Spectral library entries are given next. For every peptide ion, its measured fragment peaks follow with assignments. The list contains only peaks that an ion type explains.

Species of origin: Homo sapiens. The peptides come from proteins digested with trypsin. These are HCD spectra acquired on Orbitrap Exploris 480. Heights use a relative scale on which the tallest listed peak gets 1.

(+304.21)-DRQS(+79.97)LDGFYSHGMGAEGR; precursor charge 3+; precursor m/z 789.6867
110.07 : 0.480 = imm. H
120.08 : 0.155 = imm. F
136.08 : 0.241 = imm. Y
158.09 : 0.086 = y1-NH3
175.12 : 0.152 = y1
181.10 : 0.073 = y3++
225.10 : 0.086 = SH internal
232.14 : 0.400 = y2
288.68 : 0.079 = b2++
305.21 : 0.230 = intact tag
387.21 : 0.360 = b4-H3PO4++
407.69 : 0.095 = y8++
420.24 : 0.116 = b1
443.76 : 0.087 = b5-H3PO4++
451.20 : 0.064 = y9++
489.24 : 0.144 = y5
501.27 : 0.372 = b6-H3PO4++
529.78 : 0.077 = b7-H3PO4++
530.28 : 0.090 = b7-H3PO4++ iso1
550.26 : 0.144 = b6++
576.34 : 0.117 = b2
603.32 : 0.062 = b8-H3PO4++
620.28 : 0.139 = y6
660.28 : 0.061 = y7-NH3
677.30 : 0.569 = y7
684.85 : 0.092 = b9-H3PO4++
728.37 : 0.087 = b10-H3PO4++
757.03 : 0.563 = parent-H3PO4+++
757.36 : 1.000 = parent-H3PO4+++ iso1
814.36 : 0.305 = y8
901.39 : 0.320 = y9
925.42 : 0.085 = y17-H3PO4++
1001.54 : 0.065 = b6-H3PO4
1064.47 : 0.225 = y10
1250.54 : 0.063 = y12-H2O
1251.54 : 0.086 = y12-H2O iso1
1268.55 : 0.507 = y12
1383.59 : 0.099 = y13
1496.65 : 0.078 = y14
Estimated confidence: 0.99

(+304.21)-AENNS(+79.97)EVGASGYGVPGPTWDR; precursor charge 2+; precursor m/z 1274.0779
112.09 : 0.039 = imm. R-NH3
136.08 : 0.032 = imm. Y
155.08 : 0.051 = PG internal
175.12 : 0.480 = y1
290.14 : 0.058 = y2
305.21 : 0.166 = intact tag
311.17 : 0.044 = GVPG internal
348.26 : 0.127 = a1
376.25 : 0.293 = b1
476.22 : 0.065 = y3
477.30 : 0.069 = a2
500.21 : 0.041 = PTWD internal
505.29 : 0.230 = b2
539.26 : 0.047 = PGPTW internal
619.34 : 0.188 = b3
654.29 : 0.134 = PGPTWD internal
656.31 : 0.030 = y5-H2O
657.30 : 0.057 = y5-NH3
674.32 : 0.108 = y5
705.38 : 0.047 = a4
731.34 : 0.084 = y6
733.38 : 0.197 = b4
802.40 : 0.156 = b5-H3PO4
810.39 : 0.062 = y7-H2O
811.37 : 0.229 = y7-NH3
828.40 : 1.000 = y7
927.47 : 0.043 = y8
931.45 : 0.171 = b6-H3PO4
984.49 : 0.185 = y9
1030.51 : 0.100 = b7-H3PO4
1087.52 : 0.065 = b8-H3PO4
1147.54 : 0.058 = y10
1204.58 : 0.113 = y11
1225.09 : 0.058 = parent-H3PO4++
1291.60 : 0.132 = y12
1302.63 : 0.038 = b11-H3PO4
1362.63 : 0.054 = y13
1363.64 : 0.084 = y13 iso1
1419.66 : 0.170 = y14
1420.67 : 0.273 = y14 iso1
1518.72 : 0.104 = y15
1522.69 : 0.040 = b13-H3PO4
1523.71 : 0.066 = b13-H3PO4 iso1
1621.77 : 0.040 = b14-H3PO4
1647.77 : 0.049 = y16
1716.79 : 0.054 = y17-H3PO4
1717.79 : 0.076 = y17-H3PO4 iso1
Estimated confidence: 0.99

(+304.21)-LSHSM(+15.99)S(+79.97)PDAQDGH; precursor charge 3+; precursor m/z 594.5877
110.07 : 1.000 = imm. H
156.08 : 0.698 = y1
195.09 : 0.068 = y2-H2O
197.10 : 0.036 = SH-CO internal
207.09 : 0.020 = SH-H2O internal
213.09 : 0.035 = PD internal
213.10 : 0.246 = y2
225.10 : 0.042 = SH internal
284.12 : 0.029 = PDA internal
305.21 : 0.045 = intact tag
312.13 : 0.022 = SHS internal
312.69 : 0.047 = b3-H2O++
321.70 : 0.135 = b3++
328.13 : 0.159 = y3
356.21 : 0.113 = b4-H2O++
365.21 : 0.202 = b4++
390.30 : 0.048 = a1
412.18 : 0.027 = PDAQ internal
418.30 : 0.201 = b1
429.73 : 0.035 = b5-H2O++
438.17 : 0.039 = y4-H2O
438.73 : 0.021 = b5++
439.16 : 0.074 = y4-NH3
456.18 : 0.054 = y4
473.24 : 0.108 = b6-H3PO4++
477.34 : 0.046 = a2
487.32 : 0.077 = b2-H2O
505.33 : 0.463 = b2
509.21 : 0.028 = y5-H2O
527.22 : 0.163 = y5
573.25 : 0.020 = parent-CH4SO+++
579.28 : 0.136 = b8-H3PO4++
584.23 : 0.044 = PDAQDG internal
614.40 : 0.093 = a3
624.38 : 0.030 = b3-H2O
628.27 : 0.053 = b8++
642.25 : 0.063 = y6
642.39 : 0.168 = b3
701.43 : 0.027 = a4
711.41 : 0.043 = b4-H2O
721.29 : 0.028 = y7-H2O
722.28 : 0.020 = y7-NH3
729.42 : 0.087 = b4
739.30 : 0.174 = y7
808.32 : 0.079 = y8-H3PO4
Estimated confidence: 0.98

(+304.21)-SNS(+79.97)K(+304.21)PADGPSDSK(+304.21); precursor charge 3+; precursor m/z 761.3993
305.21 : 0.311 = intact tag
392.25 : 0.095 = b1
451.32 : 0.198 = y1
504.31 : 0.324 = b4-H3PO4++
506.29 : 0.137 = b2
538.35 : 0.559 = y2
553.30 : 0.038 = b4++
575.31 : 0.268 = b3-H3PO4
588.35 : 0.047 = b6-H3PO4++
589.31 : 0.038 = y9++
645.87 : 0.427 = b7-H3PO4++
653.38 : 0.096 = y3
674.38 : 0.056 = b8-H3PO4++
694.86 : 0.147 = b7++
716.43 : 0.046 = K(+304.21)PAD internal
722.40 : 0.034 = y4-H2O
728.74 : 0.550 = parent-H3PO4+++
740.41 : 0.062 = y4
805.46 : 0.093 = y10++
823.93 : 0.070 = b11-H3PO4++
837.46 : 0.163 = y5
839.97 : 0.063 = y11-H3PO4++
876.47 : 0.097 = y6-H2O
894.48 : 1.000 = y6
896.99 : 0.053 = y12-H3PO4++
1007.62 : 0.093 = b4-H3PO4
1009.51 : 0.128 = y7
1080.55 : 0.047 = y8
1159.59 : 0.097 = y9-H2O
1177.60 : 0.432 = y9
1290.74 : 0.111 = b7-H3PO4
Estimated confidence: 0.99

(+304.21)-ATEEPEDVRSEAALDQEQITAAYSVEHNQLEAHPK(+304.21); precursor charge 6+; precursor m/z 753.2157
110.07 : 0.368 = imm. H
136.08 : 0.126 = imm. Y
145.10 : 0.055 = TA-CO internal
173.09 : 0.080 = TA internal
229.12 : 0.041 = LD internal
240.10 : 0.069 = QE-H2O internal
244.09 : 0.085 = DQ internal
244.13 : 0.080 = TAA internal
258.11 : 0.097 = QE internal
274.69 : 0.081 = y2++
305.21 : 0.097 = intact tag
343.22 : 0.038 = y3++
373.14 : 0.039 = DQE internal
376.25 : 0.065 = b1
451.32 : 0.270 = y1
477.30 : 0.058 = b2
548.37 : 1.000 = y2
564.97 : 0.039 = y12+++
565.31 : 0.046 = y12+++ iso1
606.34 : 0.158 = b3
620.85 : 0.071 = y8++
643.00 : 0.053 = y14+++
643.34 : 0.070 = y14+++ iso1
666.69 : 0.058 = y15+++
685.43 : 0.088 = y3
689.38 : 0.118 = y9++
689.88 : 0.128 = y9++ iso1
700.37 : 0.144 = y16+++
707.39 : 0.037 = a4
735.38 : 0.294 = b4
738.06 : 0.047 = y17+++
745.40 : 0.041 = y10-NH3++
756.47 : 0.062 = y4
774.38 : 0.091 = b11++
803.43 : 0.070 = y11++
809.90 : 0.228 = b12++
845.42 : 0.592 = b13++
846.95 : 0.160 = y12++
885.52 : 0.064 = y5
901.96 : 0.229 = b14++
928.49 : 0.104 = y13++
959.47 : 0.341 = b15++
964.01 : 0.055 = y14++
964.51 : 0.079 = y14++ iso1
1023.50 : 0.084 = b16++
1024.00 : 0.129 = b16++ iso1
1050.04 : 0.043 = y16++
1050.55 : 0.091 = y16++ iso1
1076.51 : 0.116 = b7
1088.03 : 0.073 = b17++
1088.52 : 0.112 = b17++ iso1
1152.06 : 0.045 = b18++
1152.55 : 0.076 = b18++ iso1
Estimated confidence: 0.99